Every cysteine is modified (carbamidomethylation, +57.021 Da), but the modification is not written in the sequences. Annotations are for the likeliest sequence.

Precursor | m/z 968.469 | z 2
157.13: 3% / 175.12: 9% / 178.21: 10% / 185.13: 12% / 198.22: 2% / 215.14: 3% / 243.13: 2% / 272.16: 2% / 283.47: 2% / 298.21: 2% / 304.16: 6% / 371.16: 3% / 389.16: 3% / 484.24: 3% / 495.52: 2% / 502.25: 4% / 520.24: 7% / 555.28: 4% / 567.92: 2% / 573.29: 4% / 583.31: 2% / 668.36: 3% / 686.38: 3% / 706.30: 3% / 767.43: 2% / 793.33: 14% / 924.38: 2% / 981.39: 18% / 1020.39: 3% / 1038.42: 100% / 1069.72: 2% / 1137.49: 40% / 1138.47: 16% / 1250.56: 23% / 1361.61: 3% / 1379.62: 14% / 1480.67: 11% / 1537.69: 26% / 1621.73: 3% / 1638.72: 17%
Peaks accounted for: 1038.42 -> y_10, 1137.49 -> y_11, 1537.69 -> y_15, 1250.56 -> y_12, 981.39 -> y_9, 1638.72 -> y_16, 1379.62 -> y_13, 793.33 -> y_7, 185.13 -> b_2, 1480.67 -> y_14, 175.12 -> y_1, 520.24 -> y_4, 304.16 -> y_2, 157.13 -> a_2, 706.30 -> y_6, 215.14 -> internal IT, 1020.39 -> y_10-18, 1621.73 -> y_16-17, 668.36 -> b_7-18, 686.38 -> b_7, 1361.61 -> y_13-18, 389.16 -> internal TGTE, 272.16 -> internal ITG, 924.38 -> y_8, 298.21 -> b_3, 243.13 -> internal EL
Leading candidate: IAITGTELVGGMSGESEER
Confidence: very strong, 99%
Mods: none; Elemental formula: C79H134N22O32S; Monoisotopic mass: 1934.9255 Da; Explained intensity: 85%; Protein: Nuclear valosin-containing protein-like (LOC113495566, A0A7E5VP84)

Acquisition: The study covers Spodoptera frugiperda and Trichoplusia ni. Sample conditions: strain: High Five; material: cells; extract: tryptic peptides, high pH reversed-phase prefractionated; method: MaxQuant Andromeda peak list, HCD FTMS. The proteins were cleaved with trypsin. Fragment m/z values are singly charged equivalents where a charge could be assigned, and as recorded otherwise.